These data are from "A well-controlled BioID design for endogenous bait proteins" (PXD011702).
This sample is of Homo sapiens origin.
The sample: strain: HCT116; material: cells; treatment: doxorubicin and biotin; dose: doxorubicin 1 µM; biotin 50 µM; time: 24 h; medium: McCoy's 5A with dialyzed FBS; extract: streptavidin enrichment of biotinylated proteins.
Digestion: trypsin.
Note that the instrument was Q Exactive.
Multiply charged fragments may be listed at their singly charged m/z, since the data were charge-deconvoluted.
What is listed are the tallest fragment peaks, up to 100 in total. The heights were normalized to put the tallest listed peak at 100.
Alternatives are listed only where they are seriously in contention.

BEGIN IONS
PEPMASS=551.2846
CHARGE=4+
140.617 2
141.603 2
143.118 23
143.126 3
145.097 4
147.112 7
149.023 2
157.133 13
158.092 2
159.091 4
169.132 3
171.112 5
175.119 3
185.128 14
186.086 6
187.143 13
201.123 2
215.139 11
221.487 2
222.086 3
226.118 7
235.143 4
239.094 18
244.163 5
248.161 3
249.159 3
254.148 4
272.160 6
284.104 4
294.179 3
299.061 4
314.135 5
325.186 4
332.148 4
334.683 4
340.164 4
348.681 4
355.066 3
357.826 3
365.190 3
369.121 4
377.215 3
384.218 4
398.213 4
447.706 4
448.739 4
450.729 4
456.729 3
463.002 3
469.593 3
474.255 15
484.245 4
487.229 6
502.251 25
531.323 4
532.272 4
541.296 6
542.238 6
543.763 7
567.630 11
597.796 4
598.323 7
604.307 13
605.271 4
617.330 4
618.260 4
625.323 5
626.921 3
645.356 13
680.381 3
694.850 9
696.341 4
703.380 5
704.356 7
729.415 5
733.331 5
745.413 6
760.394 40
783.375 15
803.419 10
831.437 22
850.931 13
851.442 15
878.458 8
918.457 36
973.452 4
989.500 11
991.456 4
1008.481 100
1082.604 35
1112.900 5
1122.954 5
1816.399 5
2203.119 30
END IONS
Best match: GLGHHPPVTIGQPQNQHQEK
Chance of being right: 0.99
Molecular formula: C95H148N32O29
Calculated mass: 2201.1090 Da
Precursor mass error: +0.1 ppm
Bond coverage: 10 of 19
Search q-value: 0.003
Protein match: Probable helicase with zinc finger domain (HELZ, P42694)
Cleavage: one end was not made by the enzyme
Labelled peaks: 143.118: a(2), 147.112: y(1), 171.112: b(2), 254.148: internal TIG-H2O, 272.160: internal TIG, 294.179: internal PPV, 332.148: internal GHH, 348.681: b(7)(2+), 365.190: b(4), 398.213: b(8)(2+), 447.706: y(7)-NH3(2+), 448.739: b(9)(2+), 474.255: a(5), 484.245: b(5)-H2O, 502.251: b(5), 567.630: y(15)(3+), 704.356: y(12)(2+), 733.331: internal PQNQHQ, 783.375: y(6), 831.437: b(16)(2+), 850.931: y(15)(2+), 878.458: b(9)-H2O, 991.456: y(8)-NH3, 1008.481: y(8)